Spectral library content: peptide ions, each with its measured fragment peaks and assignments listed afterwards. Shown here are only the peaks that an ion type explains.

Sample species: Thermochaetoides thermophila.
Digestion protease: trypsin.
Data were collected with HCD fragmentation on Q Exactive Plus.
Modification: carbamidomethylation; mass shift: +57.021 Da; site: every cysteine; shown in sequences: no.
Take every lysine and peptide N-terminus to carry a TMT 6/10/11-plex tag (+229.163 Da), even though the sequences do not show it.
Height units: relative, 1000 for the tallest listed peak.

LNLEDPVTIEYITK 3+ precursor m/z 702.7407
(136.075, 97) Imm-Y
(169.133, 50) int(PV-CO)
(187.144, 103) int(TI-CO)
(197.128, 30) int(PV)
(201.123, 11) int(VT)
(215.139, 98) int(TI)
(230.170, 77) intact tag
(243.134, 49) int(LE)
(245.076, 14) int(ED)
(249.159, 40) int(YI-CO)
(265.118, 28) int(EY-CO)
(277.154, 11) int(YI)
(280.165, 221) int(PVT-H2O)
(293.113, 24) int(EY)
(298.176, 53) int(PVT)
(343.254, 19) b1
(344.181, 58) int(TIE)
(376.275, 299) y1
(406.196, 14) int(IEY)
(457.295, 49) b2
(459.312, 13) y2-H2O
(477.322, 720) y2
(507.244, 10) int(TIEY)
(540.302, 15) int(PVTIE)
(542.385, 15) a3
(570.380, 77) b3
(589.852, 17) y8-NH3²⁺
(590.406, 394) y3
(671.429, 18) a4
(699.423, 170) b4
(735.460, 11) y4-H2O
(753.470, 396) y4
(796.440, 28) b5-H2O
(814.450, 1000) b5
(864.503, 44) y5-H2O
(882.513, 219) y5
(911.504, 56) b6
(982.577, 49) a7
(995.596, 56) y6
(1010.571, 222) b7
(1093.608, 277) b8-H2O
(1096.645, 58) y7
(1111.619, 113) b8
(1206.695, 12) b9-H2O
(1224.704, 17) b9
(1353.747, 58) b10
ID confidence: confident, 99%

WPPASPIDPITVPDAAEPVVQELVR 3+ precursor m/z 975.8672
(159.091, 378) Imm-W
(175.118, 174) y1
(230.169, 340) intact tag
(284.124, 81) int(PDA)
(294.180, 443) int(PIT-H2O)
(312.191, 67) int(PIT)
(326.170, 182) int(PID)
(353.180, 123) int(PPAS)
(416.249, 242) b1
(484.203, 60) int(PDAAE)
(681.392, 106) b4
(750.411, 66) b5-H2O
(761.422, 75) y14²⁺
(768.422, 490) b5
(939.558, 737) y8
(978.560, 261) b7
(1068.603, 153) y9
(1093.584, 898) b8
(1139.638, 153) y10
(1210.677, 236) y11
(1325.698, 71) y12
(1386.750, 146) b11-H2O
(1422.754, 1000) y13
(1503.848, 59) b12
ID confidence: confident, 99%